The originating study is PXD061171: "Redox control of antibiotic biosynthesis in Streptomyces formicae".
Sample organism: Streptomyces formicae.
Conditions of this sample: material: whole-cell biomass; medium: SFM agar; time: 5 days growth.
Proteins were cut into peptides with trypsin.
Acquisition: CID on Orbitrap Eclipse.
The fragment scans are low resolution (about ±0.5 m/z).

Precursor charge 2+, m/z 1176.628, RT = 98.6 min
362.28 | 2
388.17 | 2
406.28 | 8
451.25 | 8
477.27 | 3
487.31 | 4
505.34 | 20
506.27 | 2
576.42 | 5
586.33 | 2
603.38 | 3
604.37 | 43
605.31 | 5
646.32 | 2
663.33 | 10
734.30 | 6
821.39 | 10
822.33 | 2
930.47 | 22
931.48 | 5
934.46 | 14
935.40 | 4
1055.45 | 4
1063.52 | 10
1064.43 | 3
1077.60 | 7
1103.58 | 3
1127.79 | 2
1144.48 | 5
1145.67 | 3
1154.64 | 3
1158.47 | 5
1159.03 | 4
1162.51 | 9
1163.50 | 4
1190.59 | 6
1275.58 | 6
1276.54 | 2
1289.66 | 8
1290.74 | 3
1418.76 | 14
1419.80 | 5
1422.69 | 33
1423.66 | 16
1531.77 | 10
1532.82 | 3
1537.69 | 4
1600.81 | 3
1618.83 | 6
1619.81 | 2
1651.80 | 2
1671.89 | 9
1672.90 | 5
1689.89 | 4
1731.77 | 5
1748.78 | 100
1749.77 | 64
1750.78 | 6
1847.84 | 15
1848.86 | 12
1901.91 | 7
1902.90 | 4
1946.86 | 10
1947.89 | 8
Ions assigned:
451.25,y3
663.33,y5
734.30,y6
821.39,y7
934.46,y8
1063.52,y9
1162.51,y10
1275.58,y11
1422.69,y12
1537.69,y13
1651.80,y14
1748.78,y15
1847.84,y16
1946.86,y17
406.28,b1
505.34,b2
604.37,b3
930.47,b6
1077.60,b7
1190.59,b8
1289.66,b9
1418.76,b10
1531.77,b11
1618.83,b12
1689.89,b13
1901.91,b15
646.32,y5-NH3
1144.48,y10-H2O
1731.77,y15-NH3
487.31,b2-H2O
586.33,b3-H2O
1600.81,b12-H2O
1671.89,b13-H2O
477.27,a2
576.42,a3
506.27,b2 isotope
605.31,b3 isotope
822.33,y7 isotope
931.48,b6 isotope
935.40,y8 isotope
1064.43,y9 isotope
1145.67,y10-H2O isotope
1163.50,y10 isotope
1276.54,y11 isotope
1290.74,b9 isotope
1419.80,b10 isotope
1423.66,y12 isotope
1532.82,b11 isotope
1619.81,b12 isotope
1749.77,y15 isotope
1848.86,y16 isotope
1902.90,b15 isotope
1947.89,y17 isotope
What it could be:
* [+304.2071]-TVVPNDFIVELSAPDFER (confidence 99%)
Formula: C101[13C]7H167N23[15N]2O33; Matched intensity: 94%; Backbone bonds with an ion: 14 of 17; Measured neutral mass: 2351.241 Da